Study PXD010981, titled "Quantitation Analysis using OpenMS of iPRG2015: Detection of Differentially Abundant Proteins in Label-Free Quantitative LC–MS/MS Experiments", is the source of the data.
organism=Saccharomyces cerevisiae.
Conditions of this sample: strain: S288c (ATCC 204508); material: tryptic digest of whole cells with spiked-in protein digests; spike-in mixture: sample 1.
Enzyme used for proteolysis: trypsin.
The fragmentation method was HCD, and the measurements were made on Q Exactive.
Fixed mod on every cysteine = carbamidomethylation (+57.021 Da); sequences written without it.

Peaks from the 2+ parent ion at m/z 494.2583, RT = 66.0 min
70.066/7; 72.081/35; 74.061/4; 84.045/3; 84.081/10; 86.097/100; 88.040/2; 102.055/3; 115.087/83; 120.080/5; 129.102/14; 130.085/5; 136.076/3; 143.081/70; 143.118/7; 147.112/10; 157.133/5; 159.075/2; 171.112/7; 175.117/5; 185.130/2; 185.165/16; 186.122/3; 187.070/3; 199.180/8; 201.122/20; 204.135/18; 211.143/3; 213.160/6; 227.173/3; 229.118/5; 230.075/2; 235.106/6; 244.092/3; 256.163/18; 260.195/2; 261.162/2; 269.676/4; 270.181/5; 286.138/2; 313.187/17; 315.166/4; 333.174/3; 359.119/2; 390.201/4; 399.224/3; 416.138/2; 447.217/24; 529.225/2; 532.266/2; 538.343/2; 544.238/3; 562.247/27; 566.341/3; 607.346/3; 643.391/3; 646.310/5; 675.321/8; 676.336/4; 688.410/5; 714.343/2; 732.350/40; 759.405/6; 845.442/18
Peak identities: {"imm. E-H2O": 84.045, "imm. L/I": 86.097, "a1": 88.040, "imm. E": 102.055, "y1": 175.117, "a2": 201.122, "b2": 229.118, "y4": 532.266, "y5": 646.310, "y6": 759.405}
Top candidate: DILNEIDR, 95%
Mods: none
Elemental formula: C41H70N12O16
Matched intensity: 21%
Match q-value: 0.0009
Protein: T-complex protein 1 subunit gamma (CCT3, P39077)
Position in protein: 387-394
Protein's organism: Saccharomyces cerevisiae
Neutral mass: 986.502 Da